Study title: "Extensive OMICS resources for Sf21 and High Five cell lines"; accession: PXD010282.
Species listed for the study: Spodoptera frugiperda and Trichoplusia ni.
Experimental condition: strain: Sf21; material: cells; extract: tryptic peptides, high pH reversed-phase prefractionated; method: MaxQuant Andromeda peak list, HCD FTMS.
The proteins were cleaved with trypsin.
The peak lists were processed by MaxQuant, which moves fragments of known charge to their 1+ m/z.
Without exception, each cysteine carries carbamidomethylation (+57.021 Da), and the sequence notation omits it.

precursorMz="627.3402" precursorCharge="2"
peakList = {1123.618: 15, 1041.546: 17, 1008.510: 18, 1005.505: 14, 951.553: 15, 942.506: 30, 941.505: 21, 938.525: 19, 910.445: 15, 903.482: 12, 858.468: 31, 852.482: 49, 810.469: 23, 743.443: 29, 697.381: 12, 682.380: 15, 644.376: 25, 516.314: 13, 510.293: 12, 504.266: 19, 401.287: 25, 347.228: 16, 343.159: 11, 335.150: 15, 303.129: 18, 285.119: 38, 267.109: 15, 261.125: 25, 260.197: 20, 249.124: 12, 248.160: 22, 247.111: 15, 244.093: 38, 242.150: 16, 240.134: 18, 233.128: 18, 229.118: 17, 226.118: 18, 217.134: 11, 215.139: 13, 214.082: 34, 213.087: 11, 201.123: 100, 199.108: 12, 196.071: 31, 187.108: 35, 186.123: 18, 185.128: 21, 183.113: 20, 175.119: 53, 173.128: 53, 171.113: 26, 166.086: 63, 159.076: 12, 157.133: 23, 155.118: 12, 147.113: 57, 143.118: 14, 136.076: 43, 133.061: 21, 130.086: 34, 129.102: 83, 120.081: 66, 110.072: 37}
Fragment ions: 129.102 = y1-H2O | 147.113 = y1 | 852.482 = y8 | 136.076 = immonium Y | 285.119 = b4-H2O | 130.086 = y1-NH3 | 214.082 = b3-H2O | 248.160 = y2 | 303.129 = b4 | 347.228 = y3 | 682.380 = y6 | 951.553 = y9 | 510.293 = y4
Potential peptides:
  GSSAVGLTAYVTK (secure, 99%)
Mods: none
Theoretical neutral mass: 1252.6663 Da
Matched intensity: 26%
Backbone bonds with an ion: 7 of 12
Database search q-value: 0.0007
Precursor neutral mass: 1252.666 Da
Order not shown by the fragments: G1-A4, G6-L7, T8-A9